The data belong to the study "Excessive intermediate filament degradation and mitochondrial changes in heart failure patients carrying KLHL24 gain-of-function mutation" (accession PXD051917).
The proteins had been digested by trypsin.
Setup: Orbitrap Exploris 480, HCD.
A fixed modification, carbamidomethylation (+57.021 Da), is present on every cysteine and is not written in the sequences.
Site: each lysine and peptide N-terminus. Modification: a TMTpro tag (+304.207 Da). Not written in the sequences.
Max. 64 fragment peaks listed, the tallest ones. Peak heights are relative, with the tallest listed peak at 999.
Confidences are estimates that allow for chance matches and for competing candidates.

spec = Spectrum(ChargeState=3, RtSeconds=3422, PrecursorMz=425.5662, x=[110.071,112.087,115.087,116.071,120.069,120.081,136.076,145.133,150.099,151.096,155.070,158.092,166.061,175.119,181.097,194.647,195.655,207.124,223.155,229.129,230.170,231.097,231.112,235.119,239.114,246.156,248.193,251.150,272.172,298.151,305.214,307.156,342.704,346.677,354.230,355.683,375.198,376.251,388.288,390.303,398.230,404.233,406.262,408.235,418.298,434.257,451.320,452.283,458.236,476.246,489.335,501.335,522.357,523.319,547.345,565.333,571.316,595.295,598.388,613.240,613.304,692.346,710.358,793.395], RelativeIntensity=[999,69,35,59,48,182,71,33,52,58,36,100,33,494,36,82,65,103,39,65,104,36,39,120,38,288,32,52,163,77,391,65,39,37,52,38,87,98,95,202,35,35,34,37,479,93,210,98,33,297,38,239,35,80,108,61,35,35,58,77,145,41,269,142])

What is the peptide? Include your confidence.
IM(+15.99)PHTEAR [almost certain]

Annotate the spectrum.
110.071 (H immonium), 112.087 (R-NH3 immonium), 158.092 (y1-NH3), 175.119 (y1), 207.124 (int(PH-CO)), 229.129 (y2-NH3), 231.097 (int(TE)), 235.119 (int(PH)), 239.114 (int(HT)), 246.156 (y2), 298.151 (y5-H2O++), 305.214 (cleaved tag), 307.156 (y5++), 346.677 (y6-H2O++), 355.683 (y6++), 375.198 (y3), 390.303 (a1), 404.233 (precursor-CH4SO+++), 418.298 (b1), 458.236 (y4-H2O), 476.246 (y4), 501.335 (b2-CH4SO), 565.333 (b2), 595.295 (y5-H2O), 598.388 (b3-CH4SO), 613.304 (y5), 692.346 (y6-H2O), 710.358 (y6), 793.395 (y7-CH4SO)

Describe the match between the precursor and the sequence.
Compared with the calculated m/z (425.5664), the error amounts to -0.5 ppm.

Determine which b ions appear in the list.
b1 and b2.

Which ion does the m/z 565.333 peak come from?
The ion observed at m/z 565.333 is b2. It represents the first 2 residues (IM), charge 1+.